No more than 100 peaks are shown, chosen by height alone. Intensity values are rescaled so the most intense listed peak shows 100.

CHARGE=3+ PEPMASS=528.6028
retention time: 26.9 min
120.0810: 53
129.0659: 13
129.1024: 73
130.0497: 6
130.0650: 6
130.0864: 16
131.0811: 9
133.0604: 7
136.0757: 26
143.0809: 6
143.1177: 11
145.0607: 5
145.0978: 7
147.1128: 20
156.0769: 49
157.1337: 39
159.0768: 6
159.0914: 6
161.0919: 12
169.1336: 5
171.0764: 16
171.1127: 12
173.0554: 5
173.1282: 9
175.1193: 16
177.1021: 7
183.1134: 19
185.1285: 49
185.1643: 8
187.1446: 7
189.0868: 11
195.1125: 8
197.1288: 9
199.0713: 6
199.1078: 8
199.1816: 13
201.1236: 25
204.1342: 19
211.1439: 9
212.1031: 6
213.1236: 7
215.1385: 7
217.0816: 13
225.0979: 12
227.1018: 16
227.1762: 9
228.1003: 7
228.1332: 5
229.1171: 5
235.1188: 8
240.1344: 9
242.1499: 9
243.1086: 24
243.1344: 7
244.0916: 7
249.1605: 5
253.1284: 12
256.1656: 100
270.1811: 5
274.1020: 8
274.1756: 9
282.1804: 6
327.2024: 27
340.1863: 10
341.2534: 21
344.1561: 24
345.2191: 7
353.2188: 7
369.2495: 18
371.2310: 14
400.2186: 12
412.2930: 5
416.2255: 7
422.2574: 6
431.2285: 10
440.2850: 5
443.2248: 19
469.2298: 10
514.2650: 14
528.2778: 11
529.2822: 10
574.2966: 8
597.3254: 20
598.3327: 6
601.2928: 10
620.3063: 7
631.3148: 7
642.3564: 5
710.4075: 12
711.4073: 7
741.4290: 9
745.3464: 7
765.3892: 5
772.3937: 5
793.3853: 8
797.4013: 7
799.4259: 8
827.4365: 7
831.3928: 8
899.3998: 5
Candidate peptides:
* KIEPELEGSSAVTSH, 0.99
Modified residues: none
Formula: C67H110N18O26
Calculated mass: 1582.7839 Da
Intensity explained: 17%
Bond coverage: 10 of 14
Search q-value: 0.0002
Source protein: Glucose-6-phosphate isomerase (Gpi, P06745)
Organism: Mus musculus
Measured neutral mass: 1582.787 Da
Peptide ends: one end was not made by the enzyme
Fragment assignments:
| m/z | ion |
|---|---|
| 156.0769 | y1 |
| 225.0979 | y2-H2O |
| 243.1086 | y2 |
| 344.1561 | y3 |
| 353.2188 | b3-H2O |
| 371.2310 | b3 |
| 443.2248 | y4 |
| 514.2650 | y5 |
| 597.3254 | b5 |
| 598.3327 | b5+i |
| 601.2928 | y6 |
| 710.4075 | b6 |
| 711.4073 | b6+i |
| 745.3464 | y8 |

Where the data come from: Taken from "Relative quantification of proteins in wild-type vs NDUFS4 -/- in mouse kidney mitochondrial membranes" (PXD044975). The sample was prepared from Mus musculus. Kidney mitochondrial membranes (20 µg) digested with trypsin in 0.5% deoxycholate for 48 h; deoxycholate removed by ethyl acetate extraction; nano C18 reverse-phase LC, 84 min gradient; Q Exactive Plus, HCD top-10 DDA, label-free. Recorded for this sample: material: kidney mitochondrial membranes; genotype: Ndufs4 knockout (-/-); health: Leigh syndrome model; time: age 4-5 weeks. The protease here was trypsin. Fragmentation | HCD.